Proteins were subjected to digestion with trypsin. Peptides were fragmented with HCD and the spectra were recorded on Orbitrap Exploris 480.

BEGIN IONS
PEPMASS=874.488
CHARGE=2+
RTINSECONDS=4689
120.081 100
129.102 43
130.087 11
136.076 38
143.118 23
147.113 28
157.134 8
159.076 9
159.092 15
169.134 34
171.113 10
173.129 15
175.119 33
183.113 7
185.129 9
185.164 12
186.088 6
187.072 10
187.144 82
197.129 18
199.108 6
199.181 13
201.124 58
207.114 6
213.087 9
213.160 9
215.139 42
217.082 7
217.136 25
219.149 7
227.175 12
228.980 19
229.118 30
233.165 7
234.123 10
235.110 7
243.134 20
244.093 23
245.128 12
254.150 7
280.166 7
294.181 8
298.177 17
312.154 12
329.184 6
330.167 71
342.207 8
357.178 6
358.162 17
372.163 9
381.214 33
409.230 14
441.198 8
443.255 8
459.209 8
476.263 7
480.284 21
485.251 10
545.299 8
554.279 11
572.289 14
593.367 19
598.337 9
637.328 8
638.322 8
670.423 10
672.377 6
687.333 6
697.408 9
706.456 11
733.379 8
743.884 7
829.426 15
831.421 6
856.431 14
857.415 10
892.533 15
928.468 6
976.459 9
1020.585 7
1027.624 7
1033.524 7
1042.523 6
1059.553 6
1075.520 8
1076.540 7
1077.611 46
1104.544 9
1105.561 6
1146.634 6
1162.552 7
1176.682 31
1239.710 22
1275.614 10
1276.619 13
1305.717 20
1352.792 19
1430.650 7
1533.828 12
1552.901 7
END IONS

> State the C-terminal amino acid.
Lysine (K).

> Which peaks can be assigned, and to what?
imm(F)	120.081
y(1)-H2O	129.102
y(1)-NH3	130.087
y(1)	147.113
imm(W)	159.092
internal-LV-CO	185.164
internal-GQ	186.088
a(2)	187.144
b(2)-H2O	197.129
internal-LL-CO	199.181
internal-LD-CO	201.124
internal-SF-CO	207.114
internal-LV	213.160
b(2)	215.139
internal-LL	227.175
internal-LD	229.118
internal-SF	235.110
internal-LE	243.134
y(2)	294.181
b(3)-H2O	312.154
b(3)	330.167
internal-DLE	358.162
y(3)	381.214
b(4)	443.255
y(4)	480.284
internal-GQWL	485.251
b(5)-H2O	554.279
b(5)	572.289
y(5)	593.367
y(6)	706.456
b(8)	856.431
y(7)	892.533
y(8)	1020.585
b(9)	1042.523
y(9)	1077.611
y(10)	1176.682
y(11)	1305.717
y(13)	1533.828

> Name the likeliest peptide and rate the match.
TLDLEVGQWLLVSFK (99%)

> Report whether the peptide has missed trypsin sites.
Missed cleavages: none.